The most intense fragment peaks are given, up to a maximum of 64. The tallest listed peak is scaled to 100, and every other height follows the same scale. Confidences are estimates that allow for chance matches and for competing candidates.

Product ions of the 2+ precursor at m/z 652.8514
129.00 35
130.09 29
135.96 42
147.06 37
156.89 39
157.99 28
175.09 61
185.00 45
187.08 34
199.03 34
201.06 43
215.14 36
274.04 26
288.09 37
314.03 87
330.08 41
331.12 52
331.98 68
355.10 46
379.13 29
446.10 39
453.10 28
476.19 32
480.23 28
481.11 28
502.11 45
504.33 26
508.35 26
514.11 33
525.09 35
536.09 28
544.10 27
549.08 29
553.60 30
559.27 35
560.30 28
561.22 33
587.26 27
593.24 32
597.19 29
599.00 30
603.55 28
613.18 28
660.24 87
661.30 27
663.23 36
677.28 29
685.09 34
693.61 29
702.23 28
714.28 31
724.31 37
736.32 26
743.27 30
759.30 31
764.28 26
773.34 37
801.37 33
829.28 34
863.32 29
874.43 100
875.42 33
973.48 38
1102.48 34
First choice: DSEVTITLDALK (0.99)
Modified residues: none
Elemental formula: C56H97N13O22
Calculated monoisotopic mass: 1303.6871 Da
Explained intensity: 36%
Backbone bonds with an ion: 9 of 11
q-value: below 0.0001
Source protein: Peptidase-like (Tery_2814, Q110T4)
Position in protein: 291-302
Order not fixed by the main ion series: D1-S2, A10-L11
Matched peaks: 129.00 y1-H2O, 147.06 y1, 175.09 a2, 185.00 b2-H2O, 314.03 b3-H2O, 331.12 y3, 331.98 b3, 446.10 y4, 514.11 b5-H2O, 559.27 y5, 660.24 y6, 661.30 y6 iso1, 773.34 y7, 874.43 y8, 875.42 y8 iso1, 973.48 y9, 1102.48 y10

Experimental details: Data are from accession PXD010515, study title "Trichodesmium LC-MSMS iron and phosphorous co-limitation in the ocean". In terms of species, the sample is from Trichodesmium erythraeum IMS101. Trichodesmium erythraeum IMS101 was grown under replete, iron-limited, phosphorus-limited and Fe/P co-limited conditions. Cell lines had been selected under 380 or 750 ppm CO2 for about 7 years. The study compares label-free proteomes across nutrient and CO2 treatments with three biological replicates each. The sample: strain: IMS101. The digest was prepared with trypsin. Mass spectrometer used: Orbitrap Fusion. Fragment tolerance: 0.5 m/z.